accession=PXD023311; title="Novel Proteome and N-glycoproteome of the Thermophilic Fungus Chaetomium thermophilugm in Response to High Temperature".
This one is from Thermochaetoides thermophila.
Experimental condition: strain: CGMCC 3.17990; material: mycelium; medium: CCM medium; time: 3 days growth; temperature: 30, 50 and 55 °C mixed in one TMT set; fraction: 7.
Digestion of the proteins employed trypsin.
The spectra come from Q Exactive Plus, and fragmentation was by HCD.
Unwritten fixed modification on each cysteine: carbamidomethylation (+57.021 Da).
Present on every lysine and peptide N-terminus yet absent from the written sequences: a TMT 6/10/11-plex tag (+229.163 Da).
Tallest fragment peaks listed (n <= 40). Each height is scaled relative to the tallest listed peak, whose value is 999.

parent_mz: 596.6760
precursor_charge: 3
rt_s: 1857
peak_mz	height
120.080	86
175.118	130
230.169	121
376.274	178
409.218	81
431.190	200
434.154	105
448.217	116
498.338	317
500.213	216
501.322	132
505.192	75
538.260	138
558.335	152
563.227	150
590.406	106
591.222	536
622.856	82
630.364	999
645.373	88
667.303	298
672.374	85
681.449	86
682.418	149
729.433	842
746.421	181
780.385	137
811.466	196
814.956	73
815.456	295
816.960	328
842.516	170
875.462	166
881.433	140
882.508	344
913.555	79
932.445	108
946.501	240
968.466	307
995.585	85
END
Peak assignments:
y1: 175.118
y4: 498.338
y5: 645.373
y6: 746.421
y7: 875.462
y8: 946.501
b3: 501.322
b4: 630.364
b5: 729.433
b6: 842.516
b7: 913.555
y6-CH4SO: 682.418
y7-CH4SO: 811.466
y8-CH4SO: 882.508
y9-CH4SO: 995.585
whole tag: 230.169
ID: SAIEVLAETM[Oxidation]PILR, very strong
Modified residues: oxidation on M10
Calculated mass: 1787.0066 Da
Mass error: -0.2 ppm
Matched intensity: 51%
Backbone bonds with an ion: 9 of 13
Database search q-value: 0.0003
Protein match: L-lactate dehydrogenase (cytochrome) (CTHT_0032370, G0S561)
Protein positions: 364-377
Observed mass: 1787.006 Da
Order taken from the database: S1-I3, P11-L13